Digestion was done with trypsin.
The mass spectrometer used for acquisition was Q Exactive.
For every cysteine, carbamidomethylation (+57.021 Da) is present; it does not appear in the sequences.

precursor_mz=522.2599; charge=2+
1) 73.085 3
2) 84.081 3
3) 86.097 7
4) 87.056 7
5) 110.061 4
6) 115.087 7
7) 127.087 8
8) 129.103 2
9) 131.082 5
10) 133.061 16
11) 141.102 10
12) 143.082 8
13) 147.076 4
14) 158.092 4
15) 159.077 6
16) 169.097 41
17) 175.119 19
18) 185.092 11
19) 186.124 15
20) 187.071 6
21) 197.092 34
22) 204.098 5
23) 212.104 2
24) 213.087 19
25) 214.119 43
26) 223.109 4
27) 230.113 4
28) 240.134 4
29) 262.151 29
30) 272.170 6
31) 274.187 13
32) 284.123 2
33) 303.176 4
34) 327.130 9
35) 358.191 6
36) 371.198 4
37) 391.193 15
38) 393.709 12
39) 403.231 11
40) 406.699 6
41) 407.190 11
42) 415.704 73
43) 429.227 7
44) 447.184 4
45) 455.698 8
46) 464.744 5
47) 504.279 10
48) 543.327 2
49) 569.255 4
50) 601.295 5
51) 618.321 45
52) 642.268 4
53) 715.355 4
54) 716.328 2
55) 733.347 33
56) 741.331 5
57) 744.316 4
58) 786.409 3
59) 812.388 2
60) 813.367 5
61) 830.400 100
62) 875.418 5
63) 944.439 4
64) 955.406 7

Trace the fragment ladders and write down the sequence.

Charge 2+ and m/z 522.2599 put the neutral mass of the precursor at 1042.505 Da.

The y ladder begins at 19.018 (water plus a proton) and is read from the C-terminus:
y1 175.119: +156.101 = R
y2 262.151: +87.032 = S
y3 391.193: +129.042 = E
y4 504.279: +113.086 = L/I
y5 618.321: +114.042 = N
y6 733.347: +115.026 = D
y7 830.400: +97.053 = P
y8 944.439: +114.039 = N
Subtracting the last y ion from MH+: 99.07 = V

matched_peptide = VNPDNLESR; calculated_mass = 1042.504 Da. The ladders do not distinguish L from I.

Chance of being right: 99%
Annotated peaks:
86.097 → imm(L/I)
87.056 → imm(N)
158.092 → y1-17
175.119 → y1
185.092 → int(PD-28)
186.124 → a2
197.092 → b2-17
212.104 → int(NP)
213.087 → int(PD)
214.119 → b2
262.151 → y2
327.130 → int(NPD)
391.193 → y3
406.699 → y7-18^2+
407.190 → y7-17^2+
415.704 → y7^2+
504.279 → y4
569.255 → int(PDNLE)
601.295 → y5-17
618.321 → y5
716.328 → y6-17
733.347 → y6
812.388 → y7-18
813.367 → y7-17
830.400 → y7
944.439 → y8